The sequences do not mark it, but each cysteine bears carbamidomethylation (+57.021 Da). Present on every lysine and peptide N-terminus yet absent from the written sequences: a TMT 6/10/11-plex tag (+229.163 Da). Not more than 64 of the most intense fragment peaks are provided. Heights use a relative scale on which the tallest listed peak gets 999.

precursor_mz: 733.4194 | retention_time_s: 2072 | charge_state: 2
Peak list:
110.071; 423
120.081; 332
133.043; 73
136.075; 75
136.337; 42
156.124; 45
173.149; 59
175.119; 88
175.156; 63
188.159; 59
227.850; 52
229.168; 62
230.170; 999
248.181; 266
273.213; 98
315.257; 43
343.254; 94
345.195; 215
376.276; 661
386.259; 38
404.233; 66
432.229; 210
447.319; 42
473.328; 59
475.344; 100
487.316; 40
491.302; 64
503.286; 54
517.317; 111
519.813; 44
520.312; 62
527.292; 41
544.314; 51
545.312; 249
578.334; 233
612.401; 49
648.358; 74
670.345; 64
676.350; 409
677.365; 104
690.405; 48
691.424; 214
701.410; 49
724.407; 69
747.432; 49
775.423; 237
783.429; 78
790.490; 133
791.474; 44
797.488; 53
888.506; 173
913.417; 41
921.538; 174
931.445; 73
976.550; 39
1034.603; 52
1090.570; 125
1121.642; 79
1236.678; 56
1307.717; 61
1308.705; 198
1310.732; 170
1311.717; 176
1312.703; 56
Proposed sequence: DSIMVLSDK
ID confidence: 0.99
Modified residues: only the fixed ones; Monoisotopic mass: 1464.8264 Da; Error: -1.4 ppm; Explained intensity: 54%; Precursor neutral mass: 1464.824 Da; Residues whose order the peaks leave open: none
Fragment ions:
376.276,y1
491.302,y2
578.334,y3
691.424,y4
790.490,y5
921.538,y6
1034.603,y7
1121.642,y8
345.195,b1
432.229,b2
545.312,b3
676.350,b4
775.423,b5
888.506,b6
1090.570,b8
404.233,a2
517.317,a3
648.358,a4
724.407,precursor-H2O^2
230.170,intact tag

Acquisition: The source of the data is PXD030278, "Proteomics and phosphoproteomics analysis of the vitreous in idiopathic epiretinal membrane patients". Sample organism: Homo sapiens. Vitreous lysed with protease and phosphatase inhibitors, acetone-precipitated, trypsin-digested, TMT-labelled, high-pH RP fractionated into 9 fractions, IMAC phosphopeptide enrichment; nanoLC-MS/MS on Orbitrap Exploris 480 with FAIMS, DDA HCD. Sample conditions: material: vitreous humor. Proteins were proteolysed with trypsin. Spectra from Orbitrap Exploris 480, fragmentation method HCD.